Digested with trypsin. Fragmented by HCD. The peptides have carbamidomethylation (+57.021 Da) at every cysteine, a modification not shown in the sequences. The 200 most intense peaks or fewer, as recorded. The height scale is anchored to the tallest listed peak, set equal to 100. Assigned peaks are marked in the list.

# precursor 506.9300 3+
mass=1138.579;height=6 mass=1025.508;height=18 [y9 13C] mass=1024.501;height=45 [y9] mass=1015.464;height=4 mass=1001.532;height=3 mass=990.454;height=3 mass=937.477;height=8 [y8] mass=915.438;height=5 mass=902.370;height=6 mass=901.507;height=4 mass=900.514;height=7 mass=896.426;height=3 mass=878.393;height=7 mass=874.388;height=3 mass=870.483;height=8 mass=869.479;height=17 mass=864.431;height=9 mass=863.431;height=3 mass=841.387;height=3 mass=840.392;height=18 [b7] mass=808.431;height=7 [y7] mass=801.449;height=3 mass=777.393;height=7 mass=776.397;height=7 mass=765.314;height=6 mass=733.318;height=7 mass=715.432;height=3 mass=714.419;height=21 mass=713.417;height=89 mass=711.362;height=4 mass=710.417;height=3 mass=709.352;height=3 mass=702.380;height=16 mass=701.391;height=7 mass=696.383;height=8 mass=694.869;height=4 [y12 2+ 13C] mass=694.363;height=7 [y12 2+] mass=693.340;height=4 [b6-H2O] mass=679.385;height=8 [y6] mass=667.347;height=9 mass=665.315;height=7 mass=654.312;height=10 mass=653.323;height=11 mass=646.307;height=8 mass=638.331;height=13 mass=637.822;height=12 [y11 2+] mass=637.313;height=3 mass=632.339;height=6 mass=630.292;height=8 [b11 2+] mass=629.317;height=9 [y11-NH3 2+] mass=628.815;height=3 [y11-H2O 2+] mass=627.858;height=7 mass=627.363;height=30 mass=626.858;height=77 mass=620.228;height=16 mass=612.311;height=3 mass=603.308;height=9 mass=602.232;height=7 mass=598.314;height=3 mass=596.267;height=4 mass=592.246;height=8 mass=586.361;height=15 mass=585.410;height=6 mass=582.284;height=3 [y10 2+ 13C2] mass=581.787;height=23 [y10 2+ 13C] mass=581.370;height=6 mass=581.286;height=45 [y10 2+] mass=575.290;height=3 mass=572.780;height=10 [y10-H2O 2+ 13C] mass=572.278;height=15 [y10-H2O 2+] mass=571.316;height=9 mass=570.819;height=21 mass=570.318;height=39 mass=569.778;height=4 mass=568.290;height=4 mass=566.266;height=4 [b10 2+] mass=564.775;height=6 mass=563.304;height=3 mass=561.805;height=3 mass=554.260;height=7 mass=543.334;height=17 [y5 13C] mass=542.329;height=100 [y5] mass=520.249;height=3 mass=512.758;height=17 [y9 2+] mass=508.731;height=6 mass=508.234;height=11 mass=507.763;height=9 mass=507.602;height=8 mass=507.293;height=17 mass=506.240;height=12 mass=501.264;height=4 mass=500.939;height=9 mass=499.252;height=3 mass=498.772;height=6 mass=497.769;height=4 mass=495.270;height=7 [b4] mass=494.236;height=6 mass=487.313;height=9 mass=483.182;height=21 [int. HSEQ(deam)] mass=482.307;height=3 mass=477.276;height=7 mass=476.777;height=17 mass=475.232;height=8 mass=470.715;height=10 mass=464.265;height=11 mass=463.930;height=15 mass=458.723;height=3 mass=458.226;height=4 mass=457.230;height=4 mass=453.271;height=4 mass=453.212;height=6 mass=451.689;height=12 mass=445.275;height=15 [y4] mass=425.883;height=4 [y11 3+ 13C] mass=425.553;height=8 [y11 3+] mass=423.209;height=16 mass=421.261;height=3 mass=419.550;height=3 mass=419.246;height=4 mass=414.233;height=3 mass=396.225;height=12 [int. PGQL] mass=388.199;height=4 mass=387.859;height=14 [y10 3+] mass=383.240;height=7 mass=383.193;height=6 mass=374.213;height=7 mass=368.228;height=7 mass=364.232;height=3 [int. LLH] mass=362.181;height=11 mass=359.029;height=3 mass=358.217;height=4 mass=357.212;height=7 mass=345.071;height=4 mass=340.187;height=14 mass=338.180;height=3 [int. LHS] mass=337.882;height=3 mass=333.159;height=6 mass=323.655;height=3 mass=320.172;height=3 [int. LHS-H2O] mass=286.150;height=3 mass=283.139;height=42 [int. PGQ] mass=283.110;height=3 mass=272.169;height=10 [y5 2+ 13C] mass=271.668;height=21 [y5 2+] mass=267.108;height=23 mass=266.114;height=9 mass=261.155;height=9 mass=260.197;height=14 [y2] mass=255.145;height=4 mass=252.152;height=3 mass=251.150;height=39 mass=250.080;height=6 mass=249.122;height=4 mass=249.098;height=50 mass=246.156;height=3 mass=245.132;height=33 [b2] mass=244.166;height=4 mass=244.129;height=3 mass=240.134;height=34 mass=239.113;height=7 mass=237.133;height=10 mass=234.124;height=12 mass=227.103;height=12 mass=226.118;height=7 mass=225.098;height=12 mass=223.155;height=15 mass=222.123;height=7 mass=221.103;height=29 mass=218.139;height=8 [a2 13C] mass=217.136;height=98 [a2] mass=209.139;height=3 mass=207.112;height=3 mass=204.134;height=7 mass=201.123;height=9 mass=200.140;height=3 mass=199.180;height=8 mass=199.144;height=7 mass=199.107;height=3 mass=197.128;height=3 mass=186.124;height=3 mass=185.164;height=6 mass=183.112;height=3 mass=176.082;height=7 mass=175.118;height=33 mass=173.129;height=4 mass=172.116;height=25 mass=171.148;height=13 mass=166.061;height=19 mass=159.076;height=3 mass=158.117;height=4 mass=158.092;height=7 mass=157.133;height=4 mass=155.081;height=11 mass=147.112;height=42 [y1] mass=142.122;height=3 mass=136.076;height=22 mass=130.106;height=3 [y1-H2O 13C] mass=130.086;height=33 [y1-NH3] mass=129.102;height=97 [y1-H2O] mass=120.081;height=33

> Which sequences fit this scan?
#1 MLLHSEQ(deam)HPGQLK 90%